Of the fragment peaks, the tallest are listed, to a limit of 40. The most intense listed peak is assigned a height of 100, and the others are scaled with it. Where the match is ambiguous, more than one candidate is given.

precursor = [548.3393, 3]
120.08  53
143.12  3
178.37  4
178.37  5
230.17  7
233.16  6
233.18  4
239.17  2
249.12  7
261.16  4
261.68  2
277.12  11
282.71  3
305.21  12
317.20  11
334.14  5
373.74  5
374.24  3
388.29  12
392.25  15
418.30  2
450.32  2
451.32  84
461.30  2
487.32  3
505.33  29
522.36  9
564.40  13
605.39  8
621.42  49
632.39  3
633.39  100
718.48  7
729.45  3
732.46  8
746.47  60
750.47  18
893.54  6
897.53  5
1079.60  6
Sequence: [+304.2071]-SLQLFEGLK[+304.2071]
Match probability: 0.99
Also possible: none found
Mods: a TMTpro tag on the N-terminus and a TMTpro tag on K9; Formula: C64[13C]14H129N13[15N]4O20; Theoretical neutral mass: 1641.9951 Da; Precursor error: +0.6 ppm; Share of listed intensity explained: 87%; Backbone bonds with an ion: 8 of 8; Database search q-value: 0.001; Observed mass: 1641.996 Da; Termini: one end was not made by the enzyme; Stretches of unproven order: none
Peak assignments:
120.08  53 [immonium F]
143.12  3 [unknown]
178.37  4 [unknown]
178.37  5 [unknown]
230.17  7 [unknown]
233.16  6 [int LF-CO]
233.18  4 [unknown]
239.17  2 [unknown]
249.12  7 [int FE-CO]
261.16  4 [int LF]
261.68  2 [unknown]
277.12  11 [int FE]
282.71  3 [y2^2+]
305.21  12 [cleaved tag]
317.20  11 [unknown]
334.14  5 [int FEG]
373.74  5 [unknown]
374.24  3 [unknown]
388.29  12 [unknown]
392.25  15 [b1]
418.30  2 [unknown]
450.32  2 [unknown]
451.32  84 [y1]
461.30  2 [unknown]
487.32  3 [b2-H2O]
505.33  29 [b2]
522.36  9 [unknown]
564.40  13 [y2]
605.39  8 [a3]
621.42  49 [y3]
632.39  3 [unknown]
633.39  100 [b3]
718.48  7 [a4]
729.45  3 [b4-NH3]
732.46  8 [y4-H2O]
746.47  60 [b4]
750.47  18 [y4]
893.54  6 [b5]
897.53  5 [y5]
1079.60  6 [b7]

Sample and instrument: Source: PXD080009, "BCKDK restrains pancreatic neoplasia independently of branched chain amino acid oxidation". Source species: Mus musculus. Recorded for this sample: material: pancreas tissue; extract: phosphopeptide enrichment (Fe-NTA). The protease used was trypsin. For these measurements the instrument was Orbitrap Fusion Lumos and fragmentation was done by HCD.